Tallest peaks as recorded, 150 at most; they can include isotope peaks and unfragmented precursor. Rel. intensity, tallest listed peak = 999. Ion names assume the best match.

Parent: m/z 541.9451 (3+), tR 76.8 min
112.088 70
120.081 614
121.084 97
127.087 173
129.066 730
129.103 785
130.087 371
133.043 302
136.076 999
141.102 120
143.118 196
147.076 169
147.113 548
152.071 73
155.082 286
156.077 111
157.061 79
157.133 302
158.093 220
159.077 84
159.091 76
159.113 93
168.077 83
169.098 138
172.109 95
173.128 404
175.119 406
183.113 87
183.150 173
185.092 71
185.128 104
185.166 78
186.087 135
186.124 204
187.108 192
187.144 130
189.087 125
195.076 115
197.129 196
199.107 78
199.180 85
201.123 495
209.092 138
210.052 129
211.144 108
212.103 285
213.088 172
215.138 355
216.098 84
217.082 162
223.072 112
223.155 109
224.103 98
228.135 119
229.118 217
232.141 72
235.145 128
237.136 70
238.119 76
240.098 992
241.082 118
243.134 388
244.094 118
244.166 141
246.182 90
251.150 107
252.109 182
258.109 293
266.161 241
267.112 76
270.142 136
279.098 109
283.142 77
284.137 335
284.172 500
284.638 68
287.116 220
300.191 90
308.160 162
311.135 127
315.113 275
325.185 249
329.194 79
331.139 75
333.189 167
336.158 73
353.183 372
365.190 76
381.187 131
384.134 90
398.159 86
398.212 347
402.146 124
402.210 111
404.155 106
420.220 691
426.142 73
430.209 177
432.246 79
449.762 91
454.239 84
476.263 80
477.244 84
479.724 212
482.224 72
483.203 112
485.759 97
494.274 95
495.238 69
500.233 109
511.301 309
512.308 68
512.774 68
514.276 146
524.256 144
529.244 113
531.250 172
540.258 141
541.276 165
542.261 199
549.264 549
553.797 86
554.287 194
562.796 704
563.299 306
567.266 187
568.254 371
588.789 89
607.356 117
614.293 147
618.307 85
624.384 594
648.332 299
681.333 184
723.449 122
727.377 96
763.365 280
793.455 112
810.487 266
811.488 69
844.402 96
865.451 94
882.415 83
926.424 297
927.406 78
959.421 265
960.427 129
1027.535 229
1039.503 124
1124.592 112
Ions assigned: 147.113 y1 +K, 284.172 y2 +H, 398.212 y3 +N, 511.301 y4 +L, 624.384 y5 +L, 723.449 y6 +V, 810.487 y7 +S, 485.759 y8 2+ +C(cam), 1027.535 y9 +G, 514.276 y9 2+, 1124.592 y10 +P, 562.796 y10 2+, 258.109 b2 +EQ, 500.233 b4 +LE, 129.103 y1-H2O, 130.087 y1-NH3, 266.161 y2-H2O, 381.187 y3-NH3, 494.274 y4-NH3, 607.356 y5-NH3, 793.455 y7-NH3, 477.244 y8-NH3 2+, 553.797 y10-H2O 2+, 554.287 y10-NH3 2+, 618.307 y11-H2O 2+, 240.098 b2-H2O, 241.082 b2-NH3, 353.183 b3-H2O, 482.224 b4-H2O, 483.203 b4-NH3, 300.191 int(SVL), 315.113 int(PGC(cam)), 402.146 int(PGC(cam)S), 614.293 int(PGC(cam)SVL), 133.043 imm. C(cam), 512.308 y4 isotope, 563.299 y10 2+ isotope, 811.488 y7 isotope
Match: EQLEPGC(cam)SVLLNHK (prob. 0.99)
Mods: carbamidomethylation on C7
Formula: C69H114N20O23S
Calculated mass: 1622.8086 Da
Error: +3.0 ppm
Explained intensity: 33%
Species: Caenorhabditis elegans
Order not shown by the fragments: E1-Q2, L3-E4
Probable second peptide in the scan: QGYVHLYDVESGTR, charge 3, m/z 541.93; its peaks: 175.119 y1, 186.087 b2, 333.189 y3, 420.220 y4, 549.264 y5, 648.332 y6, 926.424 y8, 1039.503 y9

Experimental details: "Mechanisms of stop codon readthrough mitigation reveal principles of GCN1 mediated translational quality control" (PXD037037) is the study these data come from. Species in the dataset: Caenorhabditis elegans and Homo sapiens. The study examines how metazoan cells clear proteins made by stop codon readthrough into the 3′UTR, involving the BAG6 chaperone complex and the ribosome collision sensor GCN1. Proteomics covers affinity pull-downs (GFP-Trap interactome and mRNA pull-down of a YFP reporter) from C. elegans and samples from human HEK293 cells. Proteins were proteolysed with trypsin. Precursors were fragmented using HCD; instrument: Q Exactive HF.